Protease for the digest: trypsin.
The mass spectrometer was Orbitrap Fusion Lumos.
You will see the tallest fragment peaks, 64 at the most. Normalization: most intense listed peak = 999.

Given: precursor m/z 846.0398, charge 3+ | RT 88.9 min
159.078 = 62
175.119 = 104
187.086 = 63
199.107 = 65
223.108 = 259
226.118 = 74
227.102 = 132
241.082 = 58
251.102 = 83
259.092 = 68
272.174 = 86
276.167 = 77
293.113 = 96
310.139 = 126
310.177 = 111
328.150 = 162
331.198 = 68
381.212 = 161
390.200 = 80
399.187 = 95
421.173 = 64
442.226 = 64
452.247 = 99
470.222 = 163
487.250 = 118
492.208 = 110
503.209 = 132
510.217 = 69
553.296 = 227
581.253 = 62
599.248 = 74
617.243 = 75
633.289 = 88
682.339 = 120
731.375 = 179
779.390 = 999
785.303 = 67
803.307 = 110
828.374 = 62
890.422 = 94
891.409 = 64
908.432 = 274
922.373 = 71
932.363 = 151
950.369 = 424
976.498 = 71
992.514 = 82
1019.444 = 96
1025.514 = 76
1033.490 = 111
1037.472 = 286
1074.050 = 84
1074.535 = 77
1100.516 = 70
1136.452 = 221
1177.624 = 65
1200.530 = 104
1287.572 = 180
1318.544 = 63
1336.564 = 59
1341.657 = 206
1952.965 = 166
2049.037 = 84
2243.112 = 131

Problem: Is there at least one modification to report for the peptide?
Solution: No, none to report.

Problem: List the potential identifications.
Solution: DKDEEEGFWLSYEEPETAAYK - 0.99

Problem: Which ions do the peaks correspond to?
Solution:
ion	m/z
y2	310.177
y3	381.212
y4	452.247
y5	553.296
y6	682.339
y7	779.390
y7^2	390.200
y8	908.432
y9	1037.472
y10	1200.530
y11	1287.572
b5	617.243
b7	803.307
b8	950.369
b9	1136.452
b11	1336.564
y8-H2O	890.422
y8-NH3	891.409
b2-H2O	226.118
b2-NH3	227.102
b7-H2O	785.303
b8-H2O	932.363
b11-H2O	1318.544
a8	922.373
internal SY-CO	223.108
internal EE-H2O	241.082
internal SY	251.102
internal EE	259.092
internal YE	293.113
internal PET-H2O	310.139
internal PET	328.150
internal PETA	399.187
internal PETAA	470.222
internal PETAAY	633.289

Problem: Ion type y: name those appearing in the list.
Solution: y2, y3, y4, y5, y6, y7, y8, y9, y10 and y11.